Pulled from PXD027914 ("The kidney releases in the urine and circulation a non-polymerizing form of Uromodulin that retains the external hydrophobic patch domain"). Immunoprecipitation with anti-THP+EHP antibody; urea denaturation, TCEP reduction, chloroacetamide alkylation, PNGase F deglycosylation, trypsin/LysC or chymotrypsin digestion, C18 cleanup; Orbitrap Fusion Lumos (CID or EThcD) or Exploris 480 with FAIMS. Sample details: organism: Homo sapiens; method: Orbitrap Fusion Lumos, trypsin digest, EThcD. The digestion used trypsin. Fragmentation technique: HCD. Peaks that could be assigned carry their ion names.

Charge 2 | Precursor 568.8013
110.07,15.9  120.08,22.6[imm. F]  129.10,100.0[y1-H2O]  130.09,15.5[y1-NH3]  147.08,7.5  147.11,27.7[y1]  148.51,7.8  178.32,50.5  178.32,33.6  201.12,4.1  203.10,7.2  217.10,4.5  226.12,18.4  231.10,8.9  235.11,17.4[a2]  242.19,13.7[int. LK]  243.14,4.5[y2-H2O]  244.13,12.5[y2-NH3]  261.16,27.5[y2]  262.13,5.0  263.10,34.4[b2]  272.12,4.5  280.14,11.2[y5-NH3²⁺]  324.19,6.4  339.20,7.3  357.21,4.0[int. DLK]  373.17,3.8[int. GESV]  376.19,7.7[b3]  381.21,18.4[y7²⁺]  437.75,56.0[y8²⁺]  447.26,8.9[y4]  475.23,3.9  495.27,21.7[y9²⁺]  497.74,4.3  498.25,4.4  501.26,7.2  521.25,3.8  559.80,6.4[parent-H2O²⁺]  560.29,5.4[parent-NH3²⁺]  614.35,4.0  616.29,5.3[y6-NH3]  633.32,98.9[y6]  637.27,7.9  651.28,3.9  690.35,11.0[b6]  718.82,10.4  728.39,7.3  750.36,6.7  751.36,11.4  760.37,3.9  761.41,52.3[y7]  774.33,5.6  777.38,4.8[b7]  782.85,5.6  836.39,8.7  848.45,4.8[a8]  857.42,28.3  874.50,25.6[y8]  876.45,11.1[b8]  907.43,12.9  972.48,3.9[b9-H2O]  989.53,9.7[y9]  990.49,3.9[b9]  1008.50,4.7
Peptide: FDLKGESVNK (99%)
Mods: none
Monoisotopic mass: 1135.5873 Da
Error: +0.6 ppm
Bond coverage: 8 of 9
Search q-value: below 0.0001
Observed mass: 1135.588 Da